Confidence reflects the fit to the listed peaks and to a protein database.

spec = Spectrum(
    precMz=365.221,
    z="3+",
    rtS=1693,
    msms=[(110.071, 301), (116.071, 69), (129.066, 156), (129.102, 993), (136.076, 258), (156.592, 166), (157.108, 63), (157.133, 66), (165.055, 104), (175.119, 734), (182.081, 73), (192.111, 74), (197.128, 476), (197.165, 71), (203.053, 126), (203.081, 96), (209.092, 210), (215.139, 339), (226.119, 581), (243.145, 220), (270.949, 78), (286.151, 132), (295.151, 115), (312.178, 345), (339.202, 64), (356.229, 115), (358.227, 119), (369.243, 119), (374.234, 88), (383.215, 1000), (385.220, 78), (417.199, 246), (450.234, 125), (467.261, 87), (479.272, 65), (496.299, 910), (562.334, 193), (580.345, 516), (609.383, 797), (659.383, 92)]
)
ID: EINKLLAHR
Certainty: very strong
Close rivals: -
Monoisotopic mass: 1092.6404 Da; Matched intensity: 57%; Bonds covered: 6 of 8; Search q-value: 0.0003; Order taken from the database: E1-N3
Peak annotations: {"y1": 175.119, "y2": 312.178, "y2²⁺": 156.592, "y3": 383.215, "y3²⁺": 192.111, "y4": 496.299, "y5": 609.383, "y6²⁺": 369.243, "y1-H2O": 157.108, "y2-NH3": 295.151, "y4-NH3": 479.272, "b4-H2O": 467.261, "b5-H2O": 580.345, "a2": 215.139, "internal NK": 243.145, "internal INK": 356.229, "Imm-H": 110.071}

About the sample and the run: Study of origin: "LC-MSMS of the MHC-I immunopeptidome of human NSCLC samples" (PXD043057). Species: Homo sapiens. The sample: material: lung tumor tissue; clinical group: non-small cell lung carcinoma; extract: MHC class I immunoprecipitation (W6/32), eluted peptides. No enzymatic digestion preceded the measurement of these peptides. For these measurements the instrument was orbitrap.